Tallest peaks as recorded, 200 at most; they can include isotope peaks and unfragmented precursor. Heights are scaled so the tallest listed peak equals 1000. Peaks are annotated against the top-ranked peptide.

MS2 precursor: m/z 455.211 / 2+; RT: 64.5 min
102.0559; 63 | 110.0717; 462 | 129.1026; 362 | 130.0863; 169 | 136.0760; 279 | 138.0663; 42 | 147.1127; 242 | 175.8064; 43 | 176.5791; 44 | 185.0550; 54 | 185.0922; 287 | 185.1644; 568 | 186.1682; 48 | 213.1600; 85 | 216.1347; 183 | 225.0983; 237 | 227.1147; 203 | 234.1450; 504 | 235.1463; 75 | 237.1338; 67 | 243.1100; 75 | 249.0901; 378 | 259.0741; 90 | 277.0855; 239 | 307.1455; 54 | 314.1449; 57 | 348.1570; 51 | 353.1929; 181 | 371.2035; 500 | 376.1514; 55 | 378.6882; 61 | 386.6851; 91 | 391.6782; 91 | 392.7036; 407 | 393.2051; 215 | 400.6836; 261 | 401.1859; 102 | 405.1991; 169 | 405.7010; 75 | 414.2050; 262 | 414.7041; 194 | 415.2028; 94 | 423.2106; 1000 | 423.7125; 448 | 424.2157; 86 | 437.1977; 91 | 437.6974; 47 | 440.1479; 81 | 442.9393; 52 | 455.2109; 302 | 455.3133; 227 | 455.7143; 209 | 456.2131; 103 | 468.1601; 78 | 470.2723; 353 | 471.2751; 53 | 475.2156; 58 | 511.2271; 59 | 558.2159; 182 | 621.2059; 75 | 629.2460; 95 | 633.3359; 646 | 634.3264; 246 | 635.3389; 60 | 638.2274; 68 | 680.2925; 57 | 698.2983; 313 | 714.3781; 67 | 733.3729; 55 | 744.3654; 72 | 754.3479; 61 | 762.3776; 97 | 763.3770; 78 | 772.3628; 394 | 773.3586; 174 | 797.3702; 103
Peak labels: 147.1127 -> y1 +K; 234.1450 -> y2 +S; 371.2035 -> y3 +H; 470.2723 -> y4 +V; 633.3359 -> y5 +Y; 762.3776 -> y6 +E; 277.0855 -> b2 +M[Oxidation]E; 440.1479 -> b3 +Y; 129.1026 -> y1-H2O; 130.0863 -> y1-NH3; 216.1347 -> y2-H2O; 353.1929 -> y3-H2O; 744.3654 -> y6-H2O; 259.0741 -> b2-H2O; 376.1514 -> b3-CH4SO; 475.2156 -> b4-CH4SO; 249.0901 -> a2; 423.2106 -> prec-CH4SO++; 455.2109 -> prec++; 102.0559 -> imm E; 110.0717 -> imm H; 136.0760 -> imm Y; 235.1463 -> y2 13C; 423.7125 -> prec-CH4SO++ 13C; 424.2157 -> prec-CH4SO++ 13C2; 455.7143 -> prec++ 13C; 456.2131 -> prec++ 13C2; 471.2751 -> y4 13C; 763.3770 -> y6 13C
Candidate: M[Oxidation]EYVHSK
Probability correct: 99%
Competing matches: none in contention
Formula: C39H60N10O13S
Calculated monoisotopic mass: 908.4062 Da
Matched intensity: 53%
Precursor neutral mass: 908.407 Da

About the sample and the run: The sample was taken from Homo sapiens. Experimental condition: extract: multidrug inhibitor bead kinase enrichment; method: 2 m monolithic silica-C18 column, Q Exactive. For digestion, trypsin was used. The experiment used HCD for fragmentation.